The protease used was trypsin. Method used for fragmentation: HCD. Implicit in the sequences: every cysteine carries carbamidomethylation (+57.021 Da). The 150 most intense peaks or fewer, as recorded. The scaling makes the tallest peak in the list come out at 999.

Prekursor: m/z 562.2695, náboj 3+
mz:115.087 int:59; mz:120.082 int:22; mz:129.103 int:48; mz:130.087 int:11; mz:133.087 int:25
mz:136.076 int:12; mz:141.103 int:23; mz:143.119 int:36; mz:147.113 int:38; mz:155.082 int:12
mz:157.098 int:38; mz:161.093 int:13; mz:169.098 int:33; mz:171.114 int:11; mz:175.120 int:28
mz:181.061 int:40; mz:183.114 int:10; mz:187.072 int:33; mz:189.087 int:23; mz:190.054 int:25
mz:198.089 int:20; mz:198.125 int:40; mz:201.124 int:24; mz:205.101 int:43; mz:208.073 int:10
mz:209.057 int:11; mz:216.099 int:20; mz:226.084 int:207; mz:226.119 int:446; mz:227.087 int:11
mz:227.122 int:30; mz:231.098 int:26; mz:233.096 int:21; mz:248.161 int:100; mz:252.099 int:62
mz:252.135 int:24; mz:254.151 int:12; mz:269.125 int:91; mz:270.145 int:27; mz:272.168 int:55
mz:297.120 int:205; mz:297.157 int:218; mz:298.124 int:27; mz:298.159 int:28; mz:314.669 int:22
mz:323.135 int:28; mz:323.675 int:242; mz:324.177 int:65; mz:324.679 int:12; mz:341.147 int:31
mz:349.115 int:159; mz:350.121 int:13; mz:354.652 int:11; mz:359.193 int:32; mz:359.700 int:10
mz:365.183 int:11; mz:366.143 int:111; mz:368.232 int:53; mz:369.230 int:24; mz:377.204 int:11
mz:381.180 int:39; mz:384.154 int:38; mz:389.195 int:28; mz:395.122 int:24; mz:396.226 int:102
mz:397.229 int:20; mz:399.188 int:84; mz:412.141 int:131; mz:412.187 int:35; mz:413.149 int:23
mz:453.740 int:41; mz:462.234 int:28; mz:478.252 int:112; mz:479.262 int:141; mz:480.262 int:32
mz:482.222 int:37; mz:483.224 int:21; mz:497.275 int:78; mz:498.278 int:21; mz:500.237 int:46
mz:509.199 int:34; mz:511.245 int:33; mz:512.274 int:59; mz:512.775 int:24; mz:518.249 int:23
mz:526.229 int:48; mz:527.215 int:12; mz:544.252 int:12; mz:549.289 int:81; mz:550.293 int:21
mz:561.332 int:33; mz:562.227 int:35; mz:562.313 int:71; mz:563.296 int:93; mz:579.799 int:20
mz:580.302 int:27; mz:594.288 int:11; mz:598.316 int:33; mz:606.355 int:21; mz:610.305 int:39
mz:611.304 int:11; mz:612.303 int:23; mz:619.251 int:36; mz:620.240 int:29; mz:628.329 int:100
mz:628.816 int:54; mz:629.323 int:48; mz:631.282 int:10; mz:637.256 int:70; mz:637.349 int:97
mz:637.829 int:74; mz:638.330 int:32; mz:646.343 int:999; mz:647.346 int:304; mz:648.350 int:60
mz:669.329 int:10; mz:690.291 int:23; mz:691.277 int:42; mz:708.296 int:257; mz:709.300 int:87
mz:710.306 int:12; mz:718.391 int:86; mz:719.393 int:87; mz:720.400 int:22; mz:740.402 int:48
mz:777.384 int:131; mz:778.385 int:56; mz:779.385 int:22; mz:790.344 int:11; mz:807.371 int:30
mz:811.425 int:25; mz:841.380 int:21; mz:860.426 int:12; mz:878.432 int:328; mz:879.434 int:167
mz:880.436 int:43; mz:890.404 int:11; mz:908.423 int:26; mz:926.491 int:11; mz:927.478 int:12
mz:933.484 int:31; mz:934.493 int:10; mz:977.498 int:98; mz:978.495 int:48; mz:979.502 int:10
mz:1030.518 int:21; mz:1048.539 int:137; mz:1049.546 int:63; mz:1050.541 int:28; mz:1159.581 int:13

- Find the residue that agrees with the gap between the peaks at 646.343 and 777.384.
  A residue mass of 131.040, that of methionine (M), matches the observed gap of 131.041.

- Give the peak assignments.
  147.113,y1
248.161,y2
377.204,y3
478.252,y4
549.289,y5
646.343,y6
323.675,y6²⁺
777.384,y7
389.195,y7²⁺
878.432,y8
977.498,y9
1048.539,y10
226.084,b2
297.120,b3
509.199,b5
637.256,b6
708.296,b7
807.371,b8
129.103,y1-H2O
130.087,y1-NH3
359.193,y3-H2O
628.329,y6-H2O
314.669,y6-H2O²⁺
860.426,y8-H2O
1030.518,y10-H2O
579.799,y11-H2O²⁺
628.816,y12-NH3²⁺
208.073,b2-H2O
209.057,b2-NH3
395.122,b4-NH3
619.251,b6-H2O
690.291,b7-H2O
691.277,b7-NH3
790.344,b8-NH3
890.404,b9-H2O
198.089,a2
269.125,a3
141.103,int. PA-CO
143.119,int. AV-CO
169.098,int. PA
171.114,int. AV
183.114,int. VT-H2O
187.072,int. AD
198.125,int. PQ-CO
201.124,int. VT
205.101,int. TM-CO
226.119,int. PQ
231.098,int. TE
233.096,int. TM
252.135,int. PAT-H2O
270.145,int. PAT
297.157,int. PQA
341.147,int. DPQ
396.226,int. PQAV
399.188,int. PATE
412.187,int. ADPQ
497.275,int. PQAVT
500.237,int. PATET
227.087,b2 iso1
227.122,int. PQ iso1
298.124,b3 iso1
298.159,int. PQA iso1
324.177,y6²⁺ iso1
324.679,y6²⁺ iso2
397.229,int. PQAV iso1
498.278,int. PQAVT iso1
550.293,y5 iso1
580.302,y11-H2O²⁺ iso1
629.323,y12-NH3²⁺ iso1
647.346,y6 iso1
648.350,y6 iso2
709.300,b7 iso1
710.306,b7 iso2
778.385,y7 iso1
779.385,y7 iso2
879.434,y8 iso1
880.436,y8 iso2
978.495,y9 iso1
979.502,y9 iso2
1049.546,y10 iso1
1050.541,y10 iso2

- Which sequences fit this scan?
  {"[-17.0265]-QNADPQAVTMPATETK": "high"}

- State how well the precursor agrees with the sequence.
  Calculation gives m/z 562.2664, hence an error of +5.5 ppm.

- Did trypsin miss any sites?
  Zero missed sites.